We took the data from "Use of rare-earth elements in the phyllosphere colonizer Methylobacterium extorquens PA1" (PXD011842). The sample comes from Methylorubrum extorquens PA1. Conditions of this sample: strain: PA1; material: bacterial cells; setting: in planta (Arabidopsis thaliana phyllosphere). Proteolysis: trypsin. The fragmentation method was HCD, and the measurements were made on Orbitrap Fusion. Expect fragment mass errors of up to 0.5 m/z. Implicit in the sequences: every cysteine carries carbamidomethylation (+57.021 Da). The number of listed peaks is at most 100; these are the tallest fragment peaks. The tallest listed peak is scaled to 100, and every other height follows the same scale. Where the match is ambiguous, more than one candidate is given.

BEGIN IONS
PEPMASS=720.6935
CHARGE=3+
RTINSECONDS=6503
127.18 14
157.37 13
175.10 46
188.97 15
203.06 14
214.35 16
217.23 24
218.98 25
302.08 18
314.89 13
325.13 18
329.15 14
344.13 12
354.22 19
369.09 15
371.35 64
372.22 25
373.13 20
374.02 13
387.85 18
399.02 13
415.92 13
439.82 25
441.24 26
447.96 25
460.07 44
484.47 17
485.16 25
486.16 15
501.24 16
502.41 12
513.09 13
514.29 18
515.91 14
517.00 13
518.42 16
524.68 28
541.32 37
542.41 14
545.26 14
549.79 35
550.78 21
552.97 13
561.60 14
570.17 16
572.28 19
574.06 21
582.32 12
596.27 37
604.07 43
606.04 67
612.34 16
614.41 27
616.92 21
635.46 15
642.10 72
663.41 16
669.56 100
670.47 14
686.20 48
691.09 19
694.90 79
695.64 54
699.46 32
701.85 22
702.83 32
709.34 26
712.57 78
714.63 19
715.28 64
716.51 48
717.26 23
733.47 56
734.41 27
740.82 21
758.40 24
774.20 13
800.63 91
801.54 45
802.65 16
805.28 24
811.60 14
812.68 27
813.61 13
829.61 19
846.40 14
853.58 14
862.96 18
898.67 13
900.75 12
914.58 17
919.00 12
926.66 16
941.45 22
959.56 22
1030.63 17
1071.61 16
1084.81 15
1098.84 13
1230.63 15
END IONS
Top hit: DMGGAAAALAAAEM(ox)IMGAGLPVR
Match confidence: more likely than not
Runners-up: DM(ox)GGAAAALAAAEMIMGAGLPVR, less likely
Neutral mass: 2159.059 Da
Annotation (top candidate): 669.56 -> y7, 800.63 -> y8, 371.35 -> y3, 175.10 -> y1, 801.54 -> y8 13C, 541.32 -> y5, 758.40 -> b9 or y15^2, 829.61 -> y17^2 or b10, 484.47 -> y4, 612.34 -> y6, 542.41 -> y5 13C, 670.47 -> y7 13C, 900.75 -> y19^2